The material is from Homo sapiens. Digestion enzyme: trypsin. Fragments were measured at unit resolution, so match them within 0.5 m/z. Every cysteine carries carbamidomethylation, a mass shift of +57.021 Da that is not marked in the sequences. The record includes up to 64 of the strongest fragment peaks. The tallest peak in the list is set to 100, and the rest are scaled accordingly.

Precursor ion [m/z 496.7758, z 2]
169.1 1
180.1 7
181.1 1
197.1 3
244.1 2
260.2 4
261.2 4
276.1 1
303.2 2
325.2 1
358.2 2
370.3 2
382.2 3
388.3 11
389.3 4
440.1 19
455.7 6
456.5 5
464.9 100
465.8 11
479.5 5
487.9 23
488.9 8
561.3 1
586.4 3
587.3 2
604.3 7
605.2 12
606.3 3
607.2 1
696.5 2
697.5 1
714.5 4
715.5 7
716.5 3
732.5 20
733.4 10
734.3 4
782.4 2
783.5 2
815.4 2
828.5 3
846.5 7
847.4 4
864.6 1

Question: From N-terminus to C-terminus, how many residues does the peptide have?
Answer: It contains 8 residues.

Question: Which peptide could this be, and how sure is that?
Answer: {"LM(ox)QTDKLK": "99%"}

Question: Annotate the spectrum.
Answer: 260.2 -> y2, 261.2 -> b2, 370.3 -> y3-H2O, 388.3 -> y3, 440.1 -> y7 2+, 487.9 -> precursor-H2O 2+, 586.4 -> y5-H2O, 604.3 -> y5, 605.2 -> b5, 606.3 -> b5 iso1, 714.5 -> y6-H2O, 732.5 -> y6, 733.4 -> b6, 734.3 -> b6 iso1, 828.5 -> b7-H2O, 846.5 -> b7, 847.4 -> b7 iso1

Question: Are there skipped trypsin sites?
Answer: 1 missed: after K6.